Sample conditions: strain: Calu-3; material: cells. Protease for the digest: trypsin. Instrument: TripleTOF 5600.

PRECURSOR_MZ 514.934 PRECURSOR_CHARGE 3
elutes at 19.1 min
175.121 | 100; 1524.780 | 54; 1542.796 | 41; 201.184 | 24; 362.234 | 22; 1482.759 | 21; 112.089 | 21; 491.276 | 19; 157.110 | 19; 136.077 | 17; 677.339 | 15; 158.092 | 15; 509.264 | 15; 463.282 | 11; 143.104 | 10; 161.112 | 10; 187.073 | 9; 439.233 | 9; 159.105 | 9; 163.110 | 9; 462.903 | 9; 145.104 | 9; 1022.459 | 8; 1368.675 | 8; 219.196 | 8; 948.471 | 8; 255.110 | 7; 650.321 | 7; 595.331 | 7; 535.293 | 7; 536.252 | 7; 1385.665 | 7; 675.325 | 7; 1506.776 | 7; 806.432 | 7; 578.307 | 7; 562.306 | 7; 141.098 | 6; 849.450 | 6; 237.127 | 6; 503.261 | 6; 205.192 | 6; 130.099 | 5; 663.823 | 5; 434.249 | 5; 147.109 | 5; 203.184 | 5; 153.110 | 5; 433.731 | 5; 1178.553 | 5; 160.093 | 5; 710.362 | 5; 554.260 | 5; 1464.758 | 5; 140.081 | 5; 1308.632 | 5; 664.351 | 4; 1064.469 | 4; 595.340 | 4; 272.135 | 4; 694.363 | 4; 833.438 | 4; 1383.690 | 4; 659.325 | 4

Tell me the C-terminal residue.
That is arginine (R).

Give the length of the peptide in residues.
10 residues long.

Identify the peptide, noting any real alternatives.
(+304.21)-GEADRDTYRR (confident)

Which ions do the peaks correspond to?
175.121 y1 | 595.331 y4 | 710.362 y5 | 433.731 y6 2+ | 362.234 b1 | 491.276 b2 | 562.306 b3 | 677.339 b4 | 833.438 b5 | 948.471 b6 | 1368.675 b9 | 157.110 y1-H2O | 158.092 y1-NH3 | 578.307 y4-NH3 | 849.450 y6-NH3 | 659.325 b4-H2O | 463.282 a2 | 509.264 precursor-NH3 3+ | 1542.796 precursor | 136.077 immonium Y